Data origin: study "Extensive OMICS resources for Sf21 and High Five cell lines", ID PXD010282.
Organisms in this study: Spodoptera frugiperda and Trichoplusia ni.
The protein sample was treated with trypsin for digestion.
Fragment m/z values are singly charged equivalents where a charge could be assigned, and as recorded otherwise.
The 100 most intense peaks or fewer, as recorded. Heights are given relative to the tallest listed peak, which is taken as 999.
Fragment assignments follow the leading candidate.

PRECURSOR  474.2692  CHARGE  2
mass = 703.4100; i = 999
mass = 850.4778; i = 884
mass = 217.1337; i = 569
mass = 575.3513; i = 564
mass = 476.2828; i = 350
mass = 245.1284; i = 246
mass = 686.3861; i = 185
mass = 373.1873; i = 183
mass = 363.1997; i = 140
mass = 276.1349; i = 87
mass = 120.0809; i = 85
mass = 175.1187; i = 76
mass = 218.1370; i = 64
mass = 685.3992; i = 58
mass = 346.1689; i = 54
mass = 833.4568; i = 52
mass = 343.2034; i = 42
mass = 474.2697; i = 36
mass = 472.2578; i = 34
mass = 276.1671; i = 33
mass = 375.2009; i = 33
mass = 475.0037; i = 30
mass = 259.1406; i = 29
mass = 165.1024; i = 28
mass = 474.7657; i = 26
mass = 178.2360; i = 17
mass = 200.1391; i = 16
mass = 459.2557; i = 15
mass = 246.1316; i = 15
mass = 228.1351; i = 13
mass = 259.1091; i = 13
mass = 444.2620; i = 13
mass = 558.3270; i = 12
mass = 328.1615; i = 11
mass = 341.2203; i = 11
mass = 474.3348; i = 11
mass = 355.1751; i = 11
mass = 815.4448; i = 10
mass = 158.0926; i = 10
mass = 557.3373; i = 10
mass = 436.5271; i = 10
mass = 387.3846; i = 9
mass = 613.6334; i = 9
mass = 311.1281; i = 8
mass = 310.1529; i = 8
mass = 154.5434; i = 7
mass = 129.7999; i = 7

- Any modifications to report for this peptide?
  Negative.

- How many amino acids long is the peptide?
  A total of 8 residues.

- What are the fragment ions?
  175.1187 (y1), 276.1671 (y2), 363.1997 (y3), 476.2828 (y4), 575.3513 (y5), 703.4100 (y6), 850.4778 (y7), 245.1284 (b2), 373.1873 (b3), 472.2578 (b4), 158.0926 (y1-17), 259.1406 (y2-17), 346.1689 (y3-17), 459.2557 (y4-17), 557.3373 (y5-18), 558.3270 (y5-17), 685.3992 (y6-18), 686.3861 (y6-17), 343.2034 (y6-18(2+)), 833.4568 (y7-17), 355.1751 (b3-18), 217.1337 (a2), 444.2620 (a4), 474.2697 (precursor(2+)), 200.1391 (int(QV-28)), 228.1351 (int(QV)), 276.1349 (int(FQ)), 341.2203 (int(QVL)), 375.2009 (int(FQV)), 120.0809 (imm F), 218.1370 (a2 13C), 246.1316 (b2 13C)

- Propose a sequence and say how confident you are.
  PFQVLSTR
Assignment confidence: confident, 99%

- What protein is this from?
  DNA ligase (LOC118277500, A0A9R0DSC9, Spodoptera frugiperda), residues 606 to 613 (shared; other genes: 1).

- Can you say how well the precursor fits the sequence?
  Theory gives m/z 474.2691; the error is then +0.2 ppm.

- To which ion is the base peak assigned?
  m/z 703.4100 is due to y6, that is, the last 6 residues (QVLSTR), charge 1+.